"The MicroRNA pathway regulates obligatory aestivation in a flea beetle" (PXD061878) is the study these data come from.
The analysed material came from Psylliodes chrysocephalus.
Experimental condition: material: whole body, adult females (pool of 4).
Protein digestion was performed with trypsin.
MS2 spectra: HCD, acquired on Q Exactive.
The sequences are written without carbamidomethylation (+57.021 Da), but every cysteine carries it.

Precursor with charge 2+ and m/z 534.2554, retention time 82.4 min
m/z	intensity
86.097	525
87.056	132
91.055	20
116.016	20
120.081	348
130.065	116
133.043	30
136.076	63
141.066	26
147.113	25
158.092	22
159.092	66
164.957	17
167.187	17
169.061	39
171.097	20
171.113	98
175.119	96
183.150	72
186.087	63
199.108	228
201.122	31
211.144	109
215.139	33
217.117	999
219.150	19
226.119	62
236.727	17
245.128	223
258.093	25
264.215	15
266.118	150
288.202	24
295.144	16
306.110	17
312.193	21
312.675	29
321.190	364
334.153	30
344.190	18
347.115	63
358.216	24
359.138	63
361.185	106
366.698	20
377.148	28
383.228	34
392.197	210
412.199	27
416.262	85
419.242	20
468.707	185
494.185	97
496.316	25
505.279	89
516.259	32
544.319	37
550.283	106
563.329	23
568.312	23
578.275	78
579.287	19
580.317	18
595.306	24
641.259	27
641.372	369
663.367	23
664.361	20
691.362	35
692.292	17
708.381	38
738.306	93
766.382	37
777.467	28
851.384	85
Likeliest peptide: IPFFWCPT (95%)
Modified residues: only the fixed ones | Theoretical neutral mass: 1066.4946 Da | Error: +1.5 ppm | Bonds covered: 5 of 7 | Protein's organism: Psylliodes chrysocephalus | Neutral mass: 1066.496 Da | Residues whose order the peaks leave open: I1-P2, P7-T8
Matched peaks: imm L/I (86.097), imm F (120.081), imm C(cam) (133.043), imm W (159.092), a2 (183.150), y2-H2O (199.108), b2 (211.144), y2 (217.117), int PF (245.128), int FF (295.144), int FW (334.153), int WC (347.115), b3 (358.216), y3-H2O (359.138), y3 (377.148), int PFF (392.197), int FWC (494.185), b4 (505.279), int PFFW (578.275), a5 (663.367), b5 (691.362), y5-H2O (692.292), int PFFWC (738.306), b6 (851.384)